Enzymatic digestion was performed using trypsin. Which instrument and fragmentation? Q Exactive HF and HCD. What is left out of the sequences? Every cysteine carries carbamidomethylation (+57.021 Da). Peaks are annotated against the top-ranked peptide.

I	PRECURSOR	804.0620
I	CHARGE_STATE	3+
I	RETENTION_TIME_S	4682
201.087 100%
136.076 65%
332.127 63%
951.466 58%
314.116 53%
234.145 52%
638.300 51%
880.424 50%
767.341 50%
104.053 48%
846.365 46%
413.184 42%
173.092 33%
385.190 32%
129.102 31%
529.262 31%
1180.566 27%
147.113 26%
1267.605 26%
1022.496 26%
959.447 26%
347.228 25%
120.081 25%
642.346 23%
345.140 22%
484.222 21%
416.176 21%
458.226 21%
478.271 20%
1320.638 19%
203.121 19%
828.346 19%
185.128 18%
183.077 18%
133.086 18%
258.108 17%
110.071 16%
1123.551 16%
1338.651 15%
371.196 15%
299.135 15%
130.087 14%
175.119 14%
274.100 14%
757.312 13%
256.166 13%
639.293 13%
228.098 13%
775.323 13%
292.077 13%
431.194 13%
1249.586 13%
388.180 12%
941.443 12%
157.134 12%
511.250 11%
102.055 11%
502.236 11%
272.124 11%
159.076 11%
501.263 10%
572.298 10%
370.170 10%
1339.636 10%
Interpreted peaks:
147.113 y1
478.271 y4
638.300 y5
767.341 y6
880.424 y7
951.466 y8
1022.496 y9
1123.551 y10
1180.566 y11
1267.605 y12
1338.651 y13
201.087 b2
332.127 b3
431.194 b4
502.236 b5
775.323 b8
846.365 b9
959.447 b10
129.102 y1-18
130.087 y1-17
1249.586 y12-18
1320.638 y13-18
183.077 b2-18
314.116 b3-18
413.184 b4-18
484.222 b5-18
757.312 b8-18
828.346 b9-18
941.443 b10-18
102.055 a1
173.092 a2
157.134 internal-AL-28
159.076 internal-AS
185.128 internal-AL
256.166 internal-AAL
258.108 internal-DAA
345.140 internal-ASDA
104.053 imm(M)
Sequence: EAMVASDAALLASGTAALECM[Oxidation]LAK, 99%
PTMs: oxidation on M21 | Theoretical neutral mass: 2409.1590 Da | Precursor neutral mass: 2409.164 Da